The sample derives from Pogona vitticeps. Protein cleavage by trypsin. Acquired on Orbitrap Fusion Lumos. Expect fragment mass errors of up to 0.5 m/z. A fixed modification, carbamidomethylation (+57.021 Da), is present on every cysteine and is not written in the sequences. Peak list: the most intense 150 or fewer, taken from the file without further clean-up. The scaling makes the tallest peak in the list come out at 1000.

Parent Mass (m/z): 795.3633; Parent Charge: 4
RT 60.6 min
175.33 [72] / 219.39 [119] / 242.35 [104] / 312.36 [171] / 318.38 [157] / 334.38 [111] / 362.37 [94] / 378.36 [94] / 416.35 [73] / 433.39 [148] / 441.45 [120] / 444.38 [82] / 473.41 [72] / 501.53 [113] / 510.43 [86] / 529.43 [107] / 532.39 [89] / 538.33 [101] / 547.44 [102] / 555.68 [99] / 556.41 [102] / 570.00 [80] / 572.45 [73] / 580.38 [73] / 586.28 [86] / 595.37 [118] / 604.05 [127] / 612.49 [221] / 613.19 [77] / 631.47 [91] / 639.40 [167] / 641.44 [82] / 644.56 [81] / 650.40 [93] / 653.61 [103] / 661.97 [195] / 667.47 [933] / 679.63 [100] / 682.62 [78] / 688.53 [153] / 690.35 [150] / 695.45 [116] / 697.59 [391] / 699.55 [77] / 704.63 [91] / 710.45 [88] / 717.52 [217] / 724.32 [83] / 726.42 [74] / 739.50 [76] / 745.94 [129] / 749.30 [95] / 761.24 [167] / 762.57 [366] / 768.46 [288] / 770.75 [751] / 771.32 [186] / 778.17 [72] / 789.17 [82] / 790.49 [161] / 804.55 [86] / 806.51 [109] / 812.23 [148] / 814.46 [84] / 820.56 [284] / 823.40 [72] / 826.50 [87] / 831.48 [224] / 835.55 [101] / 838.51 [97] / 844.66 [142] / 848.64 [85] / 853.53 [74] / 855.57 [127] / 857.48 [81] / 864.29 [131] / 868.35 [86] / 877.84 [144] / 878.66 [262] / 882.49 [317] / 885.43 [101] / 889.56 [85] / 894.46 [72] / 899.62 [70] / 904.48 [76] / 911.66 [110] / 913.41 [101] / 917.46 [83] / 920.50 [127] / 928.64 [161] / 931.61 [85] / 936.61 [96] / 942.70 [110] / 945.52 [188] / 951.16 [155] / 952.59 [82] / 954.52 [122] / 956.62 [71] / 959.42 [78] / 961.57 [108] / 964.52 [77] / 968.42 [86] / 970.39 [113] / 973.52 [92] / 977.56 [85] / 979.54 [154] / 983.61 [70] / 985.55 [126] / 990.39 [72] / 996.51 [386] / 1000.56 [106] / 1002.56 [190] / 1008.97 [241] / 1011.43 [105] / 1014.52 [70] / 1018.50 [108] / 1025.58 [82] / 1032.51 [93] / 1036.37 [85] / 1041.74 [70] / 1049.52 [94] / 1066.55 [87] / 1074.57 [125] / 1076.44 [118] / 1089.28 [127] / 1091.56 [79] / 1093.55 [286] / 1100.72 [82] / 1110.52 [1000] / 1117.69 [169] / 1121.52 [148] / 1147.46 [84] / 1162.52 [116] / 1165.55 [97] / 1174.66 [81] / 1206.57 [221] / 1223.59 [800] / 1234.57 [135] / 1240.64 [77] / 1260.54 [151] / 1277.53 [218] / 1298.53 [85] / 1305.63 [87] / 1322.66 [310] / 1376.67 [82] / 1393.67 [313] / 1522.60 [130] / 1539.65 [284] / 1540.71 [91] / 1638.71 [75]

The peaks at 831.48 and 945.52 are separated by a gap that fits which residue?
Taking the difference yields 114.04, in agreement with asparagine (N), residue mass 114.04.

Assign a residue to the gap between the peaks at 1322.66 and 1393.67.
The gap equals 71.01 and corresponds to alanine (A), which has a residue mass of 71.04.

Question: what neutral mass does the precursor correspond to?
The value is 3177.424 Da, the product of (m/z − 1.00728) and 4.

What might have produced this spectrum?
1. IKASEGMNNGCDFDVFAVINNNTPEEHR: 99%

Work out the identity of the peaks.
{"175.33": "y1 +R", "312.36": "y2 +H", "667.47": "y5 +PEE", "334.38": "y5^2", "768.46": "y6 +T", "882.49": "y7 +N", "996.51": "y8 +N", "1110.52": "y9 +N", "1223.59": "y10 +I", "612.49": "y10^2", "1322.66": "y11 +V", "1393.67": "y12 +A", "697.59": "y12^2", "820.56": "y14^2 +VF", "1008.97": "y17^2 +DFD", "1089.28": "y18^2 +C", "726.42": "y18^3", "1117.69": "y19^2 +G", "1174.66": "y20^2 +N", "242.35": "b2 +IK", "529.43": "b5 +ASE", "717.52": "b7 +GM", "831.48": "b8 +N", "416.35": "b8^2", "945.52": "b9 +N", "473.41": "b9^2", "1002.56": "b10 +G", "1162.52": "b11 +C", "1277.53": "b12 +D", "639.40": "b12^2", "1539.65": "b14 +FD", "770.75": "b14^2", "1638.71": "b15 +V", "1093.55": "y9-NH3", "1376.67": "y12-NH3", "699.55": "b7-H2O", "814.46": "b8-NH3", "985.55": "b10-NH3", "1260.54": "b12-NH3", "917.46": "a9"}

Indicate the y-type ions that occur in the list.
y1, y2, y5, y6, y7, y8, y9, y10, y11, y12, y14, y17, y18, y19 and y20.

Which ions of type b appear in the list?
b2, b5, b7, b8, b9, b10, b11, b12, b14 and b15.

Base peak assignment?
m/z 1110.52 is assigned as y9, that is, the last 9 residues (NNNTPEEHR), charge 1+.

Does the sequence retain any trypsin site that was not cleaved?
Yes: after K2 (1 in all).